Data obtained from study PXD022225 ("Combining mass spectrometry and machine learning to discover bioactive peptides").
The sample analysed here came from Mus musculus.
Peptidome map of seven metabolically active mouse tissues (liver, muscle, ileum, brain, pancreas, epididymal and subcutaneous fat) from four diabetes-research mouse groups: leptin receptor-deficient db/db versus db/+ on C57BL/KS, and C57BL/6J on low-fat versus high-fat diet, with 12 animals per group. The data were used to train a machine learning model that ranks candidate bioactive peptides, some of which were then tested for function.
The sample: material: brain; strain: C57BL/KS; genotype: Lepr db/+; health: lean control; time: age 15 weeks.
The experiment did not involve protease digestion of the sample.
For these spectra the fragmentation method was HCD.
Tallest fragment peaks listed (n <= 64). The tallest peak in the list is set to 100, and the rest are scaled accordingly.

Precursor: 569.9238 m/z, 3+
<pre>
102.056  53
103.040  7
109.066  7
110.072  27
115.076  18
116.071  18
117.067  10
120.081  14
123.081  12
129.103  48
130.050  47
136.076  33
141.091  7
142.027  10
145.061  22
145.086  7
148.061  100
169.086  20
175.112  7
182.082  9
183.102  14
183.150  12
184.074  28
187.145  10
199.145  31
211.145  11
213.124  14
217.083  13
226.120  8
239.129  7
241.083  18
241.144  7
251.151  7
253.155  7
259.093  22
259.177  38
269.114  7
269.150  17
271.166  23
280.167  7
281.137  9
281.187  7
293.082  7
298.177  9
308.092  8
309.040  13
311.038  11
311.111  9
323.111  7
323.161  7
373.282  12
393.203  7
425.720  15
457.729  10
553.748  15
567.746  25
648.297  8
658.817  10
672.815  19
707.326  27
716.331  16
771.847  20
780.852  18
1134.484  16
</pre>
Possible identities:
1. SGSNKSSYEGHPLSEE (90%)
Monoisotopic mass: 1706.7384 Da; Precursor error: +6.5 ppm; Intensity explained: 45%; Bonds covered: 7 of 15; Protein match: Secretogranin-1 (Chgb, P16014); Residues: 295-310; Taxon: Mus musculus; Order not fixed by the main ion series: S1-G2, S3-S6, Y8-H11, P12-L13
Matched peaks:
- 102.06: E immonium
- 110.07: H immonium
- 117.07: a2
- 130.05: y1-H2O
- 136.08: Y immonium
- 145.06: b2
- 148.06: y1
- 259.09: y2-H2O
- 280.17: internal-PLS-H2O
- 281.14: b6 2+
- 298.18: internal-PLS
- 567.75: b11 2+
- 648.30: b7
- 672.82: b13 2+
- 707.33: b14-H2O 2+
- 716.33: b14 2+
- 771.85: b15-H2O 2+
- 780.85: b15 2+
- 1134.48: b11